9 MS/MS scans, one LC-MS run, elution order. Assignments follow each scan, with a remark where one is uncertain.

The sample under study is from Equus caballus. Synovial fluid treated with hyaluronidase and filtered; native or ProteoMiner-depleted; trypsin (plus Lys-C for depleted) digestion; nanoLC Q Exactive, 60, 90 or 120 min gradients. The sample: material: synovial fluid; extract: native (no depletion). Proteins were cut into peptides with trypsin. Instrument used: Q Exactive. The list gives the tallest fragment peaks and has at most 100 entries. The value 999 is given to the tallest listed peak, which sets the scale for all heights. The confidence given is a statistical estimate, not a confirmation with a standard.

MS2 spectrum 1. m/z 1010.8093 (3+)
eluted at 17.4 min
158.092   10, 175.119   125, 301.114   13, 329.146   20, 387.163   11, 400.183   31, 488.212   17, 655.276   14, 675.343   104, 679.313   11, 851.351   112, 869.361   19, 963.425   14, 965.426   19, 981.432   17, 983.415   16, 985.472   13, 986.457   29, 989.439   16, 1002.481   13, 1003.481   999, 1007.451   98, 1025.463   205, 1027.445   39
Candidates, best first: unassigned

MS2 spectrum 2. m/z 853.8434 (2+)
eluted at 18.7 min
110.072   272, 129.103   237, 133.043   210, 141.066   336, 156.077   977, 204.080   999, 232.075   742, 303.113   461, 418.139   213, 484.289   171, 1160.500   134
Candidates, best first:
#1 C(cam)AADESAENC(cam)DKSLH	fairly confident, 90%
Calculated monoisotopic mass: 1705.6672 Da
Precursor error: +3.0 ppm
Peptide ends: one end was not made by the enzyme
Peak identities: a2 = 204.080, y1 = 156.077, b2 = 232.075, b3 = 303.113, imm H = 110.072, b4 = 418.139, a1 = 133.043, y4 = 484.289, y10 = 1160.500

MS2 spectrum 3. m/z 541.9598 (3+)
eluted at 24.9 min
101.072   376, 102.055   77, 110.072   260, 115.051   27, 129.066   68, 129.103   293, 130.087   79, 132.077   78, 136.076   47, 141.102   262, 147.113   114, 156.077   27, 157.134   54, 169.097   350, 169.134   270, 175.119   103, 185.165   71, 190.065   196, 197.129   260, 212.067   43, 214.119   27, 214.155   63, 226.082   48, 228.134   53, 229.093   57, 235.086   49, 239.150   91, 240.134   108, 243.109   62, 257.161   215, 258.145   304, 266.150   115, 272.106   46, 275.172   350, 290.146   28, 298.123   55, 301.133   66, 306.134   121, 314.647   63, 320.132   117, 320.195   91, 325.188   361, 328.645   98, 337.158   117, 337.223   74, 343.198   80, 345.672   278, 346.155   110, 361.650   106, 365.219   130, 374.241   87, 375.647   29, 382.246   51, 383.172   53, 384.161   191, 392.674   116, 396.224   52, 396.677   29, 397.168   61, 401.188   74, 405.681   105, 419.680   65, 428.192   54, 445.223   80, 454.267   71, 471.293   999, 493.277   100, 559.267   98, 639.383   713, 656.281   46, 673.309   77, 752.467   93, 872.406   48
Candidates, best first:
#1 (cam)-C(cam)KVNNQALPAPVQK	tentative, 60%
#2 C(cam)K(cam)VNNQALPAPVQK	doubtful, 15%
Peak identities (top candidate): y4 = 471.293, y6 = 639.383, imm Q = 101.072, int PVQ = 325.188, int PA = 169.097, y2 = 275.172, y2-NH3 = 258.145, y1-H2O = 129.103, int PV-CO = 169.134, int PA-CO = 141.102, int PV = 197.129, y2-H2O = 257.161, a1 = 190.065, int PAPV = 365.219, b5²⁺ = 337.158, b6-NH3²⁺ = 392.674, int PAP = 266.150, y1 = 147.113, b2 = 346.155, int PAPVQ = 493.277, b5-NH3²⁺ = 328.645, b4 = 559.267, y7 = 752.467, y6²⁺ = 320.195, y3 = 374.241, b3 = 445.223, y1-NH3 = 130.087, b5 = 673.309, b6²⁺ = 401.188, y4-NH3 = 454.267, int NQ = 243.109, int NN = 229.093, int NNQA = 428.192, int VQ = 228.134, int APVQ = 396.224, b7 = 872.406, b5-NH3 = 656.281, int VN = 214.119

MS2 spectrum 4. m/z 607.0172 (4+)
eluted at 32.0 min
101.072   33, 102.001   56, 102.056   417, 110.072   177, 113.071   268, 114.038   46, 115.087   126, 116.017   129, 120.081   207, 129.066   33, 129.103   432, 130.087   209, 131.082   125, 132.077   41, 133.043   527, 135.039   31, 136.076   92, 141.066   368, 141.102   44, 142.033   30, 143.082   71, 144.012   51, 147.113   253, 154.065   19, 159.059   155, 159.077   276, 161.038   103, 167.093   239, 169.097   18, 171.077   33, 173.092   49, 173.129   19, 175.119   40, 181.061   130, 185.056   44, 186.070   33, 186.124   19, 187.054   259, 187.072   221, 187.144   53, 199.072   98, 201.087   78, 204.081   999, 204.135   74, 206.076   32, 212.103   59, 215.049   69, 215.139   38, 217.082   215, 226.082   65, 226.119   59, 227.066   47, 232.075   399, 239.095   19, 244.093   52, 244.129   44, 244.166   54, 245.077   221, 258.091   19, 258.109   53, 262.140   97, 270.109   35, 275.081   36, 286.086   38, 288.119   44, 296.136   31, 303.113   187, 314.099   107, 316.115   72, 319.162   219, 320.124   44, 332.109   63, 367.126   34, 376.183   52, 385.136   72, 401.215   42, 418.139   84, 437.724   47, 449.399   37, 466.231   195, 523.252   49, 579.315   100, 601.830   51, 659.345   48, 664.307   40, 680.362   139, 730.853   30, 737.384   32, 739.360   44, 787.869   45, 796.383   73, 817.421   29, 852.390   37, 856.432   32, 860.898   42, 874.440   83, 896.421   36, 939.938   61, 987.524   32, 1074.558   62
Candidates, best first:
#1 C(cam)AADESAENC(cam)DKSLH(cam)TLFGDK	leaning, 75%
Peak identities: a2 = 204.081, a1 = 133.043, y1-H2O = 129.103, imm E = 102.056, b2 = 232.075, int SA-H2O = 141.066, int SA = 159.077, y1 = 147.113, int AD = 187.072, int DE = 245.077, y3 = 319.162, int ES = 217.082, y1-NH3 = 130.087, imm F = 120.081, y4 = 466.231, b3 = 303.113, imm H = 110.072, y6 = 680.362, int AA-CO = 115.087, int SA-CO = 131.082, int DES-H2O = 314.099, y5 = 579.315, int ES-H2O = 199.072, y2 = 262.140, b4 = 418.139, y7 = 874.440, int AE = 201.087, y13²⁺ = 796.383, int ADE = 316.115, int AA = 143.082, int EN-H2O = 226.082, int DES = 332.109, y9 = 1074.558, y16²⁺ = 939.938, int TL-CO = 187.144, int AAD = 258.109, int EN = 244.093, y10²⁺ = 601.830, int AE-CO = 173.092, y11²⁺ = 659.345, int DE-H2O = 227.066, y7²⁺ = 437.724, y13-NH3²⁺ = 787.869, int ESA = 288.119, int FGD = 320.124, y12²⁺ = 739.360, y2-H2O = 244.129, y14²⁺ = 860.898, int TL = 215.139, y14-NH3²⁺ = 852.390, int NC(cam) = 275.081, y15²⁺ = 896.421, int ESA-H2O = 270.109, y8 = 987.524, y7-H2O = 856.432, int H(cam)T = 296.136, y12-NH3²⁺ = 730.853

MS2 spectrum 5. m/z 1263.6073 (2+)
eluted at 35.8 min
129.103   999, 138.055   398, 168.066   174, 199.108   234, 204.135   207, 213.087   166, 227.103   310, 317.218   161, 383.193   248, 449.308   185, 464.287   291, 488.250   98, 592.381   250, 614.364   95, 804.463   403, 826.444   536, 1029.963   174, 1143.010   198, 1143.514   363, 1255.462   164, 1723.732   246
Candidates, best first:
#1 LKPEPDAQC(cam)AAFQEDPDKFLGK with a sodium ion in place of a proton (+21.982 Da) (unlocalised)	tentative, 40%
Peak identities: y1-H2O = 129.103, y7 = 826.444, y20²⁺+i = 1143.514, y4 = 464.287, y5 = 592.381, y2 = 204.135, y20²⁺ = 1143.010, y18²⁺ = 1029.963, y3 = 317.218

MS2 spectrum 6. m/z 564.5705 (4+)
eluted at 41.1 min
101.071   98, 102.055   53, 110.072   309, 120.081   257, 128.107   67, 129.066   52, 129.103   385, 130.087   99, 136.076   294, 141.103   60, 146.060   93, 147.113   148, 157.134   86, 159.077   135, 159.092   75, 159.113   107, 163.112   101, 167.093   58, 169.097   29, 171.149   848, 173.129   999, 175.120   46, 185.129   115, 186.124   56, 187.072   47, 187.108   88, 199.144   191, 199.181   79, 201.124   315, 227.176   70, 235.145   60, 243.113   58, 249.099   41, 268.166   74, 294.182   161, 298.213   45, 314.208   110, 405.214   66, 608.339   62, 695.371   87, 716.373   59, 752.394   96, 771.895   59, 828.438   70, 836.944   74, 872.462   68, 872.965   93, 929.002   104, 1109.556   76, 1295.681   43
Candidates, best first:
#1 VVSILAIQH(cam)KDWLSGKEFK	tentative, 50%
#2 VVSILAIQHK(cam)DWLSGKEFK	doubtful, 20%
Peak identities (top candidate): int SI-CO = 173.129, a2 = 171.149, y1-H2O = 129.103, int SI = 201.124, imm H = 110.072, imm F = 120.081, b2 = 199.144, y2 = 294.182, y1 = 147.113, int LA = 185.129, int SIL = 314.208, int VS-CO = 159.113, y15²⁺ = 929.002, y1-NH3 = 130.087, imm Q = 101.071, y14²⁺+i = 872.965, int VS = 187.108, y6 = 695.371, int LA-CO = 157.134, int IL-CO = 199.181, y9 = 1109.556, imm W = 159.092, y13²⁺ = 836.944, b3-H2O = 268.166, y13-NH3²⁺ = 828.438, int IL = 227.176, y14²⁺ = 872.462, y3-H2O = 405.214, y5 = 608.339, y11²⁺ = 716.373, y12-NH3²⁺ = 771.895, int GK = 186.124, imm E = 102.055, int ILA = 298.213, int VS-H2O = 169.097

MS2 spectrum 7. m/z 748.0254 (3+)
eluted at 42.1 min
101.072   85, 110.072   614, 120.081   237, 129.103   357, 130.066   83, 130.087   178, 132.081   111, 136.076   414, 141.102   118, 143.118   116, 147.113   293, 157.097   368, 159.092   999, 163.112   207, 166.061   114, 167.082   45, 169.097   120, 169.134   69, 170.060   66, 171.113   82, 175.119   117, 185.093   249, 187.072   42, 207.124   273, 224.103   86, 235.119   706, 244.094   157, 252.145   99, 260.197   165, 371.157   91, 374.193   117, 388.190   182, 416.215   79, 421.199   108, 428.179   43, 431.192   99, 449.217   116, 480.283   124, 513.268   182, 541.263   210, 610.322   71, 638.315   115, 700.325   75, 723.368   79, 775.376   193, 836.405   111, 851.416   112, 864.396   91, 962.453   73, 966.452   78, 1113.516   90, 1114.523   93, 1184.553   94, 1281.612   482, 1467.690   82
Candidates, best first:
#1 PSGEGLPHWPAFDQNEGYLK	confident, 99%
Calculated monoisotopic mass: 2241.0491 Da
Precursor error: +2.4 ppm
Peptide ends: one end was not made by the enzyme
Peak identities: imm W = 159.092, int PH = 235.119, imm H = 110.072, y11 = 1281.612, imm Y = 136.076, a2 = 157.097, y1-H2O = 129.103, y1 = 147.113, int PH-CO = 207.124, b2 = 185.093, imm F = 120.081, b6 = 541.263, b8 = 775.376, b8²⁺ = 388.190, a6 = 513.268, y1-NH3 = 130.087, y2 = 260.197, int DQ = 244.094, y4 = 480.283, int PA = 169.097, int PA-CO = 141.102, int GL-CO = 143.118, b7 = 638.315, int PHW = 421.199, int PAFD = 431.192, y10 = 1184.553, y9+i = 1114.523, b4 = 371.157, y9 = 1113.516, b3-H2O = 224.103, imm Q = 101.072, int GL = 171.113, y12 = 1467.690, y6 = 723.368, y8 = 966.452, a7 = 610.322, b2-H2O = 167.082, b5 = 428.179, int GE = 187.072

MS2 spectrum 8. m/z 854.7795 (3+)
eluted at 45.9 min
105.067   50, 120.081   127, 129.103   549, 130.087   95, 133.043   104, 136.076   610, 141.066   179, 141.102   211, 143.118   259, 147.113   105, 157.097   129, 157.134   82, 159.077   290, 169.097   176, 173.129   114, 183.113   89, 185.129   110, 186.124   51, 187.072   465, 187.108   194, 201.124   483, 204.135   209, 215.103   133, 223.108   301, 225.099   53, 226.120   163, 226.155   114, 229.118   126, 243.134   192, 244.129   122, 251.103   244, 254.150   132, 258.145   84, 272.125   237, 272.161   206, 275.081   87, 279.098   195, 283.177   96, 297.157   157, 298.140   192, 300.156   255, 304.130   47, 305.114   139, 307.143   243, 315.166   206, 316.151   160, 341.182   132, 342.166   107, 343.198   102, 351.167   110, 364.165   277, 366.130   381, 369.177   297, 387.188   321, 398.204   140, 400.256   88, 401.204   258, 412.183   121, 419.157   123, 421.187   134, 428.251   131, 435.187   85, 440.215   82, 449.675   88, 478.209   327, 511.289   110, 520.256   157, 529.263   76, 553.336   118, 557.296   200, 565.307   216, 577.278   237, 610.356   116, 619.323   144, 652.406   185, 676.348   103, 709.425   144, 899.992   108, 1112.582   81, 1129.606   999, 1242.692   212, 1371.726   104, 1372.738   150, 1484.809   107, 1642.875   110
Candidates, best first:
#1 ADLSYDVGVSALEIPK(cam)DIVVNC(cam)K	tentative, 45%
#2 ADLSYDVGVSALEIPKD(cam)IVVNC(cam)K	doubtful, 20%
Peak identities (top candidate): y9 = 1129.606, imm Y = 136.076, y1-H2O = 129.103, b2 = 187.072, int SYD = 366.130, b4 = 387.188, b4-H2O = 369.177, a2 = 159.077, int SALE = 401.204, b3 = 300.156, y2 = 307.143, int DVG = 272.125, y9²⁺ = 565.307, y10 = 1242.692, int GVSA = 315.166, a3 = 272.161, int DLS-H2O = 298.140, int GVS-H2O = 226.120, int DLS = 316.151, y4 = 520.256, y11+i = 1372.738, int PK(cam)DIVV = 709.425, y5 = 619.323, int PK(cam)D = 398.204, y3 = 421.187, int GVS = 244.129, int PK(cam)DIV = 610.356, int IPK(cam)D = 511.289, y14 = 1642.875, y16²⁺ = 899.992, y12 = 1484.809, y1 = 147.113, imm C(cam) = 133.043, y11 = 1371.726, int VGVS = 343.198, y1-NH3 = 130.087, int YDVG = 435.187, int VSA = 258.145, y9-NH3 = 1112.582

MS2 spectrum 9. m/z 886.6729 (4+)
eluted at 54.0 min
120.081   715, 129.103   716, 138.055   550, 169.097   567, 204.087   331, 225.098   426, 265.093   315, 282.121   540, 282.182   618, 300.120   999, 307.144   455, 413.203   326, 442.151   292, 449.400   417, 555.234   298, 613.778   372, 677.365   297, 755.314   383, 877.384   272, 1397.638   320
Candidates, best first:
#1 SH(cam)C(cam)IAEVKEDDLPSDLPALAADFAEDKEIC(cam)K	doubtful, 30%
#2 (cam)-SHC(cam)IAEVKEDDLPSDLPALAADFAEDKEIC(cam)K	doubtful, 5%
Peak identities (top candidate): int PSD = 300.120, y1-H2O = 129.103, imm F = 120.081, int LPA = 282.182, b2 = 282.121, y2 = 307.144, b6 = 755.314, b10²⁺ = 613.778, int DLPS = 413.203, b4 = 555.234, y5 = 677.365, b3 = 442.151, b15²⁺ = 877.384